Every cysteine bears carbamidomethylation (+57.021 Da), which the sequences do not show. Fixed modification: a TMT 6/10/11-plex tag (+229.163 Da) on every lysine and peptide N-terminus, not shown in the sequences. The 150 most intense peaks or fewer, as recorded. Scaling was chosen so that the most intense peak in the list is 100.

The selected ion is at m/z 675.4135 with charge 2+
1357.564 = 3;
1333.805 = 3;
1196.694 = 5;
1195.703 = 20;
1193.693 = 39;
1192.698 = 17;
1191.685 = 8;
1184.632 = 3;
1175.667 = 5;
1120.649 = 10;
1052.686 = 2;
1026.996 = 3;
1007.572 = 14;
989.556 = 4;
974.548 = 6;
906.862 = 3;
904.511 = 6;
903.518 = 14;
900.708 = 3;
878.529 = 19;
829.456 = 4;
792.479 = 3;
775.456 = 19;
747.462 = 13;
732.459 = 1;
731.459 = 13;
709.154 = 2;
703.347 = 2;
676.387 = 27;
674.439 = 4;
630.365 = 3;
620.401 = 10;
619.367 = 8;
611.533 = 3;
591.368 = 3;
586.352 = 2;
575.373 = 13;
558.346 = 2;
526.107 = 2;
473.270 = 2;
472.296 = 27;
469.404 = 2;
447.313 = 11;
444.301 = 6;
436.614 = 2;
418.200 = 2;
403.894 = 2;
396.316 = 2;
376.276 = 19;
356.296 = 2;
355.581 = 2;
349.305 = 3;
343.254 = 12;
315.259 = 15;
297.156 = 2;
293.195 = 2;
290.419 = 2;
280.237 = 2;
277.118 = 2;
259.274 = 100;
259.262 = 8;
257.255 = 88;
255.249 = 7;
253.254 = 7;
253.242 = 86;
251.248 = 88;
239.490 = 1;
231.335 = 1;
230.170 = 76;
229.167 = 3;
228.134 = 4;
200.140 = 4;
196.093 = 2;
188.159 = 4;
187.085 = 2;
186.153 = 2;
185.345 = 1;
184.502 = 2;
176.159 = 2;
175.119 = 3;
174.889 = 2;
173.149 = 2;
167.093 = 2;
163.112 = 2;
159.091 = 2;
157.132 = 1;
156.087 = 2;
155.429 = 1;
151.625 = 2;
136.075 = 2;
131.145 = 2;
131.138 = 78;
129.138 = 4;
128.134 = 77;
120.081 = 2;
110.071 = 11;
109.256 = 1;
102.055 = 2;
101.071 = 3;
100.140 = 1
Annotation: 376.276 is y1 +K, 447.313 is y2 +A, 575.373 is y3 +Q, 731.459 is y5 +GV, 878.529 is y6 +F, 1007.572 is y7 +E, 343.254 is b1 +L, 472.296 is b2 +E, 619.367 is b3 +F, 775.456 is b5 +GV, 903.518 is b6 +Q, 974.548 is b7 +A, 558.346 is y3-NH3, 989.556 is y7-H2O, 315.259 is a1, 444.301 is a2, 591.368 is a3, 747.462 is a5, 101.071 is immonium Q, 102.055 is immonium E, 120.081 is immonium F, 230.170 is whole tag, 128.134 is tag reporter, 129.138 is tag reporter, 131.138 is tag reporter, 131.145 is tag reporter, 732.459 is y5 isotope
Proposed peptide: LEFGVQAK
Certainty: near certain
Elemental formula: C57[13C]8H106N12[15N]2O16; Error: +0.3 ppm; Intensity explained: 41%; Bond coverage: 6 of 7

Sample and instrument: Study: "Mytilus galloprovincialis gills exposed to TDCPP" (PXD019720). Sample source (organism): Mytilus galloprovincialis. Digestion enzyme: trypsin. Instrument used: LTQ Orbitrap Elite.